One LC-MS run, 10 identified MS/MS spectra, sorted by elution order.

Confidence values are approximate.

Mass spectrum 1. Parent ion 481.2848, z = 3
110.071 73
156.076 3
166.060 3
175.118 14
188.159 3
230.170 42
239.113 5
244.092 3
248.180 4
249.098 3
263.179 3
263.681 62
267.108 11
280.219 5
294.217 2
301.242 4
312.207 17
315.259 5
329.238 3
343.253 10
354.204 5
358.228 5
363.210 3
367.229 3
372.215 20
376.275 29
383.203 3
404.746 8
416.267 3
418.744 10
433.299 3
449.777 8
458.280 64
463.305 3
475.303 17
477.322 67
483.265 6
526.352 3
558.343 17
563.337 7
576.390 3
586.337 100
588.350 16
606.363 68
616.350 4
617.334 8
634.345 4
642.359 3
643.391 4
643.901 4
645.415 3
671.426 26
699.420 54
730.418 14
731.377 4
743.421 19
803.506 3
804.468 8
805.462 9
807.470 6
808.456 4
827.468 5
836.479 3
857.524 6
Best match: (+229.16)-LDQIHETK(+229.16) (prob. 0.99)
Modifications: a TMT 6/10/11-plex tag on the N-terminus and a TMT 6/10/11-plex tag on K8
Elemental formula: C58[13C]8H110N14[15N]2O19
Mass error: -1.1 ppm
Explained intensity: 70%
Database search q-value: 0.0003
Fragment matches: b3+ = 586.337 | imm(H) = 110.071 | y3+ = 606.363 | y2+ = 477.322 | b2+ = 458.280 | b4+ = 699.420 | whole tag = 230.170 | y1+ = 376.275 | a4+ = 671.426 | y4++ = 372.215 | y4+ = 743.421 | a3+ = 558.343 | y3-H2O+ = 588.350 | internal HE = 267.108 | b5++ = 418.744 | b1+ = 343.253 | b6++ = 483.265 | internal HE-CO = 239.113 | a1+ = 315.259 | y4-H2O++ = 363.210 | b5+ = 836.479 | internal DQ = 244.092 | internal HE-H2O = 249.098

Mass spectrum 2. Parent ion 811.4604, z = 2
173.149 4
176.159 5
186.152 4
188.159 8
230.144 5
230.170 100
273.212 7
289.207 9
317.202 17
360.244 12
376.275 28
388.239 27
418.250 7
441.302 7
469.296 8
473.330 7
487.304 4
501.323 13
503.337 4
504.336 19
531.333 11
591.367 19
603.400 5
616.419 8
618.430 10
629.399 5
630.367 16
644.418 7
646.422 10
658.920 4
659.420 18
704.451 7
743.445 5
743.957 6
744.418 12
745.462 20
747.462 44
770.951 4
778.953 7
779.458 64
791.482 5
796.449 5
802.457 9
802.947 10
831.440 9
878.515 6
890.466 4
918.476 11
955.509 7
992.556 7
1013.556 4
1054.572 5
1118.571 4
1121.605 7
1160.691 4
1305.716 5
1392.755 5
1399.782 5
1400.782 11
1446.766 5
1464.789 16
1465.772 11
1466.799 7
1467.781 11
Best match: (+229.16)-SALENSSLSQK(+229.16) (prob. 0.99)
Modifications: a TMT 6/10/11-plex tag on the N-terminus and a TMT 6/10/11-plex tag on K11
Elemental formula: C63[13C]8H122N16[15N]2O24
Mass error: -1.6 ppm
Explained intensity: 47%
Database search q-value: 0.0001
Fragment matches: whole tag = 230.170 | y1+ = 376.275 | b2+ = 388.239 | y3+ = 591.367 | y2+ = 504.336 | b1+ = 317.202 | b4+ = 630.367 | b3+ = 501.323 | a2+ = 360.244 | b7+ = 918.476 | prec-NH3++ = 802.947 | prec-H2O++ = 802.457 | a1+ = 289.207 | b6+ = 831.440 | y8+ = 1121.605 | a3+ = 473.330 | y7+ = 992.556 | y4+ = 704.451 | y6+ = 878.515 | y10+ = 1305.716 | y5+ = 791.482 | y2-NH3+ = 487.304 | b8-H2O+ = 1013.556

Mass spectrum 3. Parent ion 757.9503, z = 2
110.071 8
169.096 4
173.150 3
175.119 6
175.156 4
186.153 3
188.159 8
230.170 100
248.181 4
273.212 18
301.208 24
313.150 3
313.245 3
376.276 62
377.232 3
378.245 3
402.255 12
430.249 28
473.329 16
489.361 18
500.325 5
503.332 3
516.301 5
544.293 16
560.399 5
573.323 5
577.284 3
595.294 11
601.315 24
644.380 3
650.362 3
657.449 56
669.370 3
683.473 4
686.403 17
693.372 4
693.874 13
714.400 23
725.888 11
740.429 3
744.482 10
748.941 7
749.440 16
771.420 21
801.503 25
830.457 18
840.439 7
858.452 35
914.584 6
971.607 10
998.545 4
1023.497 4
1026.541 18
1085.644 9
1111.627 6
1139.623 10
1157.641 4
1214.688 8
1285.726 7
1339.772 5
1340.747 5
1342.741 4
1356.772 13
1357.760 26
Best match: (+229.16)-AENGLGSPAIK(+229.16) (prob. 0.99)
Modifications: a TMT 6/10/11-plex tag on the N-terminus and a TMT 6/10/11-plex tag on K11
Elemental formula: C61[13C]8H117N15[15N]2O20
Mass error: -0.6 ppm
Explained intensity: 76%
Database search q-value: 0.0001
Fragment matches: whole tag = 230.170 | y1+ = 376.276 | y4+ = 657.449 | b7+ = 858.452 | b2+ = 430.249 | y6+ = 801.503 | b1+ = 301.208 | b4+ = 601.315 | b5+ = 714.400 | b6+ = 771.420 | a1+ = 273.212 | y2+ = 489.361 | b9+ = 1026.541 | a7+ = 830.457 | a5+ = 686.403 | b3+ = 544.293 | prec-NH3++ = 749.440 | a2+ = 402.255 | b10+ = 1139.623 | y5+ = 744.482 | y8+ = 971.607 | y9+ = 1085.644 | y10+ = 1214.688 | b7-H2O+ = 840.439 | prec-H2O++ = 748.941 | y7+ = 914.584 | a10+ = 1111.627 | y3+ = 560.399 | a3+ = 516.301 | a4+ = 573.323 | internal PA = 169.096 | a9+ = 998.545 | internal GSPA = 313.150

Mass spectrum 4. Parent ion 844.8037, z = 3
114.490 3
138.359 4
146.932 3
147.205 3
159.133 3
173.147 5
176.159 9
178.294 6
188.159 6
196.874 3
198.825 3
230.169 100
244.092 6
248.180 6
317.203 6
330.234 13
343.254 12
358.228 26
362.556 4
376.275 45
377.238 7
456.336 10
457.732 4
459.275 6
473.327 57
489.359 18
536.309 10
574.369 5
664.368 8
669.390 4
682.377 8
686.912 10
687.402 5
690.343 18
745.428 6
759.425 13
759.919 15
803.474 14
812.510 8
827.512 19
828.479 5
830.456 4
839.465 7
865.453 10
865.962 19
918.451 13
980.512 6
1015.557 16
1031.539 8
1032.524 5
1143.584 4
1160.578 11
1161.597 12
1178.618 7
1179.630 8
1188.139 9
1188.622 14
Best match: (+229.16)-QTC(+57.02)AVELEK(+229.16)PDTQTPK(+229.16) (prob. 0.99)
Modifications: a TMT 6/10/11-plex tag on the N-terminus, carbamidomethylation on C3, a TMT 6/10/11-plex tag on K9 and a TMT 6/10/11-plex tag on K16
Elemental formula: C101[13C]12H189N24[15N]3O35S
Mass error: +0.7 ppm
Explained intensity: 57%
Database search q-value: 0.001
Fragment matches: whole tag = 230.169 | y2+ = 473.327 | y1+ = 376.275 | b1+ = 358.228 | b11++ M+1 = 865.962 | b4+ = 690.343 | y7+ = 1015.557 | y5+ = 803.474 | a1+ = 330.234 | b9++ = 759.425 | b6+ = 918.451 | b8+ = 1160.578 | b11++ = 865.453 | y8++ = 686.912 | b7+ = 1031.539 | b2+ = 459.275 | y3+ = 574.369

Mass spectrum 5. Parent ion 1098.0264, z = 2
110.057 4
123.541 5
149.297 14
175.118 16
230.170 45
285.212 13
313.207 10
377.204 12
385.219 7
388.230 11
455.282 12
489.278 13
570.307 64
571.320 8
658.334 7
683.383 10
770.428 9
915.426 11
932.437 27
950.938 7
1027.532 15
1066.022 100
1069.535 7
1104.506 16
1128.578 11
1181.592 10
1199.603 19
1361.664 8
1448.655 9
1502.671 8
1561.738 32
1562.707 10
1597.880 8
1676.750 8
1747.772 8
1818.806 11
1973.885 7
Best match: (+229.16)-M(+15.99)AADLSQETAPC(+57.02)WTGVGR (prob. 0.99)
Modifications: a TMT 6/10/11-plex tag on the N-terminus, oxidation on M1 and carbamidomethylation on C12
Elemental formula: C89[13C]4H148N25[15N]O31S2
Mass error: +1.5 ppm
Explained intensity: 71%
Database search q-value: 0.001
Fragment matches: prec-CH4SO++ = 1066.022 | b4-CH4SO+ = 570.307 | whole tag = 230.170 | y14+ = 1561.738 | y8+ = 932.437 | b10-CH4SO+ = 1199.603 | y10+ = 1104.506 | y1+ = 175.118 | y5+ = 489.278 | b1+ = 377.204 | b3-CH4SO+ = 455.282 | y8-NH3+ = 915.426 | y4+ = 388.230 | y13+ = 1448.655 | y16+ = 1747.772 | b12-H2O+ = 1502.671 | y15+ = 1676.750 | y6-NH3+ = 658.334

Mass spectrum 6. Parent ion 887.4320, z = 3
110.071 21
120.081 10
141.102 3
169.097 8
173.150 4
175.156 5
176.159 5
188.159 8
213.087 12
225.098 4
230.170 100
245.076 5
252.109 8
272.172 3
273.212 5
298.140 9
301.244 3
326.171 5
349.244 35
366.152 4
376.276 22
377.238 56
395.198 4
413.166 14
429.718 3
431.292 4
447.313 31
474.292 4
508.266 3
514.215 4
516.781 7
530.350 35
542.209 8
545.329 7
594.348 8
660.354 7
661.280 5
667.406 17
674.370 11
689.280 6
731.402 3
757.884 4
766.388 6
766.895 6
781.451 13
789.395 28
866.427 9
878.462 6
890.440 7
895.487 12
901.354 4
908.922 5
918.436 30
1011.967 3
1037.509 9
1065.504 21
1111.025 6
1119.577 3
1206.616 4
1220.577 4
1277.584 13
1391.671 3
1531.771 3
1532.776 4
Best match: (+229.16)-FPAEDEFPDLSSHNNHM(+15.99)AK(+229.16) (prob. 0.99)
Modifications: a TMT 6/10/11-plex tag on the N-terminus, oxidation on M17 and a TMT 6/10/11-plex tag on K19
Elemental formula: C111[13C]8H176N28[15N]2O37S
Mass error: -0.0 ppm
Explained intensity: 81%
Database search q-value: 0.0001
Fragment matches: whole tag = 230.170 | b1+ = 377.238 | y3-CH4SO+ = 530.350 | a1+ = 349.244 | y2+ = 447.313 | b6+ = 918.436 | b5+ = 789.395 | y1+ = 376.276 | b7+ = 1065.504 | imm(H) = 110.071 | y4-CH4SO+ = 667.406 | internal PAED = 413.166 | y5-CH4SO+ = 781.451 | b9+ = 1277.584 | internal PD = 213.087 | b4+ = 674.370 | imm(F) = 120.081 | a7+ = 1037.509 | internal PAE = 298.140 | internal PAEDE = 542.209 | y3+ = 594.348 | internal HN = 252.109 | internal PA = 169.097 | b3+ = 545.329 | a6+ = 890.440 | internal PAEDEF = 689.280 | internal ED = 245.076 | internal PDL = 326.171 | internal HNN = 366.152 | y12-CH4SO+ M+1 = 1532.776 | y9-CH4SO+ = 1206.616 | internal SH = 225.098 | b2+ = 474.292 | y8-CH4SO+ = 1119.577 | y12-CH4SO+ = 1531.771 | y4+ = 731.402 | internal PA-CO = 141.102

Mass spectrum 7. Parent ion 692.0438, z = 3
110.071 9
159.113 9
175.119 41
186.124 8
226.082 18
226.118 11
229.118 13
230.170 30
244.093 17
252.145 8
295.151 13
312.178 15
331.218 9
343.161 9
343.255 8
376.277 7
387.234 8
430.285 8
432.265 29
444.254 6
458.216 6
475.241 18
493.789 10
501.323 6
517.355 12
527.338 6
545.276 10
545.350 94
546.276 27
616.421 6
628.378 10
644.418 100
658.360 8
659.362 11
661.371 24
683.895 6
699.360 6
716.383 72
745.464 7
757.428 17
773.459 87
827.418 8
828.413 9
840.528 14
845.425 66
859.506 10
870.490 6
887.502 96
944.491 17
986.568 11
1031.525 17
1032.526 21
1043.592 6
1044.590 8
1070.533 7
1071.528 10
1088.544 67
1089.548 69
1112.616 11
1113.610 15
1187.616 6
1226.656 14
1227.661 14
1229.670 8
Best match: (+229.16)-TTIVENVGSVEGLAYHR (prob. 0.99)
Modifications: a TMT 6/10/11-plex tag on the N-terminus
Elemental formula: C88[13C]4H149N24[15N]O29
Mass error: +1.8 ppm
Explained intensity: 81%
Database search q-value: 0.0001
Fragment matches: b4+ = 644.418 | b6+ = 887.502 | b3+ = 545.350 | b5+ = 773.459 | y6+ = 716.383 | y10+ M+1 = 1089.548 | y10+ = 1088.544 | y7+ = 845.425 | y1+ = 175.119 | whole tag = 230.170 | b2+ = 432.265 | y4+ = 546.276 | y9+ M+1 = 1032.526 | y3+ = 475.241 | internal EN-H2O = 226.082 | y8+ = 944.491 | internal EN = 244.093 | y9+ = 1031.525 | y2+ = 312.178 | internal VE = 229.118 | y2-NH3+ = 295.151 | a3+ = 517.355 | y5+ = 659.362 | b9-H2O+ = 1112.616 | b7+ = 986.568 | a6+ = 859.506 | y10-NH3+ = 1071.528 | internal VEN = 343.161 | b1+ = 331.218 | imm(H) = 110.071 | y7-H2O+ = 827.418 | a5+ = 745.464 | y10-H2O+ = 1070.533 | y6-NH3+ = 699.360 | y3-NH3+ = 458.216 | a4+ = 616.421 | y11+ = 1187.616 | b3-H2O+ = 527.338 | b8+ = 1043.592
Likely co-fragmented peptide: (+229.16)-AEDLVPGLVSR, charge 2, m/z 692.90; its peaks: b3+ = 545.276 | y6+ = 628.378 | b4+ = 658.360 | b5+ = 757.428 | y8+ = 840.528

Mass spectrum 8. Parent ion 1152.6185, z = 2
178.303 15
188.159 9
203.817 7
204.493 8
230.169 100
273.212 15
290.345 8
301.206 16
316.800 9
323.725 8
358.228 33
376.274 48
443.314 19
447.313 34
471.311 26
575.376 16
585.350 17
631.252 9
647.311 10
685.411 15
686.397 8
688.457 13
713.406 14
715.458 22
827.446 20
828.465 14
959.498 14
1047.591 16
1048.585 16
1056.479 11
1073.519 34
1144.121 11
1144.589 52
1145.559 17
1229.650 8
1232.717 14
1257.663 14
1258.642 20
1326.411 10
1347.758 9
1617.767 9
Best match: (+229.16)-AGLNQNMDAITEELQAK(+229.16) (prob. 0.99)
Modifications: a TMT 6/10/11-plex tag on the N-terminus and a TMT 6/10/11-plex tag on K17
Elemental formula: C92[13C]8H168N24[15N]2O33S
Mass error: +1.2 ppm
Explained intensity: 63%
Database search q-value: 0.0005
Fragment matches: whole tag = 230.169 | y1+ = 376.274 | b8+ = 1073.519 | y2+ = 447.313 | b2+ = 358.228 | b3+ = 471.311 | b6+ = 827.446 | a3+ = 443.314 | b4+ = 585.350 | y7+ M+1 = 1048.585 | y3+ = 575.376 | y7+ = 1047.591 | b1+ = 301.206 | a1+ = 273.212 | b5+ = 713.406 | b10+ = 1257.663 | y4+ = 688.457 | prec-NH3++ = 1144.121 | b8-NH3+ = 1056.479 | a10+ = 1229.650

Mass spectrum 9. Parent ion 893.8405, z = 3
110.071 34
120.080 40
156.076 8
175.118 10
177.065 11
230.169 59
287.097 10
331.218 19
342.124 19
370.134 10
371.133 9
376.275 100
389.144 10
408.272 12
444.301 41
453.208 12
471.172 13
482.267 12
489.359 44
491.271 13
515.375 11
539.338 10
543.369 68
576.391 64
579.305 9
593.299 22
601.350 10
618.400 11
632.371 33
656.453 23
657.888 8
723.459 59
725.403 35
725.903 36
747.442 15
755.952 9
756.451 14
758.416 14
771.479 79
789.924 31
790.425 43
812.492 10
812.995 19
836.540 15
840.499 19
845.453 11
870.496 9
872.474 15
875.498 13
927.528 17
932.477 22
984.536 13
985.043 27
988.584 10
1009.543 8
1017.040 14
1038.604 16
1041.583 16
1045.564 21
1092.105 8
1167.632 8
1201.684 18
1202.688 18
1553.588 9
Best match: (+229.16)-K(+229.16)VEVYADADEILQEEIK(+229.16) (prob. 0.99)
Modifications: a TMT 6/10/11-plex tag on the N-terminus, a TMT 6/10/11-plex tag on K1 and a TMT 6/10/11-plex tag on K17
Elemental formula: C112[13C]12H202N23[15N]3O38
Mass error: +0.4 ppm
Explained intensity: 32%
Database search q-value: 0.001
Fragment matches: y1+ = 376.275 | whole tag = 230.169 | y2+ = 489.359 | b10++ M+1 = 790.425 | b9++ M+1 = 725.903 | b9++ = 725.403 | b7++ = 632.371 | b10++ = 789.924 | y4+ = 747.442 | y5+ = 875.498 | b3++ = 408.272 | y3+ = 618.400 | y6+ = 988.584 | b5++ = 539.338

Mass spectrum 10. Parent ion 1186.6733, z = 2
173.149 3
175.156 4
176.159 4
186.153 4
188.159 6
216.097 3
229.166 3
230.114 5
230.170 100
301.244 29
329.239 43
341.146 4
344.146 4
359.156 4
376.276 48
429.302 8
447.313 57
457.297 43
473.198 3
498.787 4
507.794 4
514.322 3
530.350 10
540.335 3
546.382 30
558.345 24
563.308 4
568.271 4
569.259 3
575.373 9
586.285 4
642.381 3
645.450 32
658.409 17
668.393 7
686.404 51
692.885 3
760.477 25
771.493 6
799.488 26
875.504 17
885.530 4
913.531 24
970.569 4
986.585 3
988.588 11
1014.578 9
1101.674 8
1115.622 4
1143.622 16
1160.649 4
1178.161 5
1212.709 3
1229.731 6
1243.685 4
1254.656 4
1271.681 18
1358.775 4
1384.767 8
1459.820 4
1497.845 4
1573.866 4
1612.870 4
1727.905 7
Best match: (+229.16)-VQTQLNTEQLIDDVVAK(+229.16) (prob. 0.99)
Modifications: a TMT 6/10/11-plex tag on the N-terminus and a TMT 6/10/11-plex tag on K17
Elemental formula: C98[13C]8H180N24[15N]2O34
Mass error: -1.8 ppm
Explained intensity: 91%
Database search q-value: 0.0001
Fragment matches: whole tag = 230.170 | y2+ = 447.313 | b4+ = 686.404 | y1+ = 376.276 | b2+ = 457.297 | b1+ = 329.239 | y4+ = 645.450 | y3+ = 546.382 | a1+ = 301.244 | b5+ = 799.488 | y5+ = 760.477 | b3+ = 558.345 | b6+ = 913.531 | b9+ = 1271.681 | y6+ = 875.504 | a4+ = 658.409 | b8+ = 1143.622 | y7+ = 988.588 | a3+ = 530.350 | b7+ = 1014.578 | y8+ = 1101.674 | a2+ = 429.302 | b10+ = 1384.767 | b13+ = 1727.905 | b4-H2O+ = 668.393 | a5+ = 771.493 | y9+ = 1229.731 | prec-NH3++ = 1178.161 | internal QT = 230.114 | internal TEQ-H2O = 341.146 | a9+ = 1243.685 | internal TEQ = 359.156 | y12+ = 1573.866 | y7-H2O+ = 970.569 | b9-NH3+ = 1254.656 | b12+ = 1612.870 | internal IDD = 344.146 | b11+ = 1497.845 | a8+ = 1115.622 | y11+ = 1459.820 | y10+ = 1358.775 | b3-H2O+ = 540.335 | a7+ = 986.585 | y9-NH3+ = 1212.709 | internal NT = 216.097 | internal NTEQ = 473.198

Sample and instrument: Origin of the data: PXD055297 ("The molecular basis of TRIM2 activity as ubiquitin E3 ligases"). The study covers Homo sapiens and Mus musculus. Sample conditions: method: TMT isobaric labelling, high pH reversed-phase fractionation, nanoLC-MS/MS DDA; fraction: fraction 11. Proteins were subjected to digestion with trypsin. The peptide ions were fragmented by HCD.